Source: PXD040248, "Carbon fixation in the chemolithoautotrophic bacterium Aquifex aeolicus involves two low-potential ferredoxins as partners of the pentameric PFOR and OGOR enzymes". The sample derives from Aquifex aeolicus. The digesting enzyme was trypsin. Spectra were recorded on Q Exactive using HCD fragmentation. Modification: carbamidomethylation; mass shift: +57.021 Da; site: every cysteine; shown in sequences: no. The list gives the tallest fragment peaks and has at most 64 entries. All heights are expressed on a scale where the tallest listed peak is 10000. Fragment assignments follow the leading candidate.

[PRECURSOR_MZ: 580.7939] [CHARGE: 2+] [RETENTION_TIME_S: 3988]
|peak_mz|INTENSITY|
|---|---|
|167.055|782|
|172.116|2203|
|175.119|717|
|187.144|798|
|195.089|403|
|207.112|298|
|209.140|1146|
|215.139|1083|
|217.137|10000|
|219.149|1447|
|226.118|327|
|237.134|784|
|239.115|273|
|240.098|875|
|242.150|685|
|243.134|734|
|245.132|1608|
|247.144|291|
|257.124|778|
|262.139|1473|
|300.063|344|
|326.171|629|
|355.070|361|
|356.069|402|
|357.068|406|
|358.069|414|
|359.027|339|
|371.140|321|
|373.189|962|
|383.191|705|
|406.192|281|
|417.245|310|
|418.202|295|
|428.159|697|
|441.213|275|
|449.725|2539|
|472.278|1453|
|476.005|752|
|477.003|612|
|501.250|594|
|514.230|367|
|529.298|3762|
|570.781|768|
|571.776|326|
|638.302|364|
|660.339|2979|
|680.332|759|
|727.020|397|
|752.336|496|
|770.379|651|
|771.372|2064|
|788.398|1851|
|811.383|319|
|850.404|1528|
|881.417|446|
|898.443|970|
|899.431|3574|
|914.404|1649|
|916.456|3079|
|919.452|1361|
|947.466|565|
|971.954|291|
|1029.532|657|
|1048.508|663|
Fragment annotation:
  262.139 y2 +DK
  472.278 y4 +PL
  529.298 y5 +G
  660.339 y6 +M
  788.398 y7 +Q
  916.456 y8 +Q
  1029.532 y9 +I
  245.132 b2 +MI
  373.189 b3 +Q
  501.250 b4 +Q
  770.379 y7-18
  771.372 y7-17
  898.443 y8-18
  449.725 y8-18^2
  217.137 a2
  242.150 internal IQ
  257.124 internal QQ
  326.171 internal PLD
  383.191 internal GPLD
Candidate peptides: {"MIQQMGPLDK": "very strong"}
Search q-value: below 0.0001 | Protein: Signal recognition particle protein (ffh, O67615) | Location: 333-342 | Precursor neutral mass: 1159.573 Da